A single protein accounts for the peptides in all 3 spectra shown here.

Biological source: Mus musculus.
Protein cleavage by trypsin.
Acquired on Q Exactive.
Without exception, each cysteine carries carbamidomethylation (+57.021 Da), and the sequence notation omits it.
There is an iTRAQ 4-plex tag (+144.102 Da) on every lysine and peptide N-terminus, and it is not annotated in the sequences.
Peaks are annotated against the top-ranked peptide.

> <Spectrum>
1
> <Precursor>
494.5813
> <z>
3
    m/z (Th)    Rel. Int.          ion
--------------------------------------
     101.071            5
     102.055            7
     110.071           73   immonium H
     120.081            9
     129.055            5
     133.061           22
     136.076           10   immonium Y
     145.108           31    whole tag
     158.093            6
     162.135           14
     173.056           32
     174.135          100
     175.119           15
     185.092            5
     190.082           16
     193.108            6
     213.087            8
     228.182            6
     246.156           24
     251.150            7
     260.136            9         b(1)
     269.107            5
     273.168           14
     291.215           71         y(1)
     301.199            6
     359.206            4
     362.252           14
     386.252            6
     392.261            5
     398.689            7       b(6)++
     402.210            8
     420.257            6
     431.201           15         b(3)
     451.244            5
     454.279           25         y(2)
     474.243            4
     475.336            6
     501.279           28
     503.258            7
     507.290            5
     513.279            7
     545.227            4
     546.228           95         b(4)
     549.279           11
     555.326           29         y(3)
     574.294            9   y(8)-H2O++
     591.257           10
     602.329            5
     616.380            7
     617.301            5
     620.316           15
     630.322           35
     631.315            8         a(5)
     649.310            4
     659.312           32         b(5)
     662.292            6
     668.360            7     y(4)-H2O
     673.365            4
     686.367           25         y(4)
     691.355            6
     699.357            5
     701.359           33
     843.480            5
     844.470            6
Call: DGNDLHMTYK (0.99)

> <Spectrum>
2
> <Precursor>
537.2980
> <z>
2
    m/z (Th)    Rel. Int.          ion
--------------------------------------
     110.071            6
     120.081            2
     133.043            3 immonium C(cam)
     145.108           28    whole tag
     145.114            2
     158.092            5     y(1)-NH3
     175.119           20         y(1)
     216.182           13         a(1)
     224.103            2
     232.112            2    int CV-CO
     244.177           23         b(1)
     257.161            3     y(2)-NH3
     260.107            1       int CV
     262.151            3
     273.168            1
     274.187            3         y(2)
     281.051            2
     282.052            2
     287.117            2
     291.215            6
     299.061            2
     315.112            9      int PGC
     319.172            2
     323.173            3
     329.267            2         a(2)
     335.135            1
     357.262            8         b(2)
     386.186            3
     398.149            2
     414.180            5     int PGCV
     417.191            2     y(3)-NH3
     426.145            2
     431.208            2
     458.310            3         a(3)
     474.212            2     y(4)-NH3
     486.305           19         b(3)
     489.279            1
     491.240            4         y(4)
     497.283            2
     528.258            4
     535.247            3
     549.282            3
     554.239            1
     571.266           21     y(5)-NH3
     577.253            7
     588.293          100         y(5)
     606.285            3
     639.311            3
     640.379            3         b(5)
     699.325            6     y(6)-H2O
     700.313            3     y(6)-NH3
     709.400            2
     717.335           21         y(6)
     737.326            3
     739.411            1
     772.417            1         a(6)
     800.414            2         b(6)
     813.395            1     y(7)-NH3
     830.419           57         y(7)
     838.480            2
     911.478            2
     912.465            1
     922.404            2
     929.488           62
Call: VIEPGCVR (0.99)

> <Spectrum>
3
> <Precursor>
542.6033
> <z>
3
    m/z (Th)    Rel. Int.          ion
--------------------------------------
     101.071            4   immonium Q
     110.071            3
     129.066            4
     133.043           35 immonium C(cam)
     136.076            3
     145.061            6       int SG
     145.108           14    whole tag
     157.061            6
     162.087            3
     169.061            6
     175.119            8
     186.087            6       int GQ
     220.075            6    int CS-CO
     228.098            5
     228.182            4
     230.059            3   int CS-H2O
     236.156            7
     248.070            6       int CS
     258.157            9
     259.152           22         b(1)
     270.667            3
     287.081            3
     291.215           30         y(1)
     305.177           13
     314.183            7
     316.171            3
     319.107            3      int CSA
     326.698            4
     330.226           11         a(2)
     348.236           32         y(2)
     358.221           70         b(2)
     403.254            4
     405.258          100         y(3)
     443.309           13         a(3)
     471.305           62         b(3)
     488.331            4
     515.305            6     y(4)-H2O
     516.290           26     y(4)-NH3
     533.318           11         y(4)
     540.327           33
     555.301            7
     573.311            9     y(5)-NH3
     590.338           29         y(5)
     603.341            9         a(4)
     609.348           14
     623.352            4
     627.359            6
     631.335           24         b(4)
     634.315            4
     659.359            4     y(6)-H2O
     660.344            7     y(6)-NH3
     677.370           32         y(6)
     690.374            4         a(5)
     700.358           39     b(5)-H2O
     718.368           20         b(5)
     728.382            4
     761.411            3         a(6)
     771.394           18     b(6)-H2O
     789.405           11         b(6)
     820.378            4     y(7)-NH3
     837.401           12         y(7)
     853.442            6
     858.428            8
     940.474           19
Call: NVLCSACSGQGGK (0.99)

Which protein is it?
DnaJ homolog subfamily A member 2 (Dnaja2, Q9QYJ0).

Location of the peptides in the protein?
NVLCSACSGQGGK (140-152), DGNDLHMTYK (263-272), VIEPGCVR (303-310).

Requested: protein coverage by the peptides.
Residues covered: 31; residues in the protein: 412; coverage: 8%.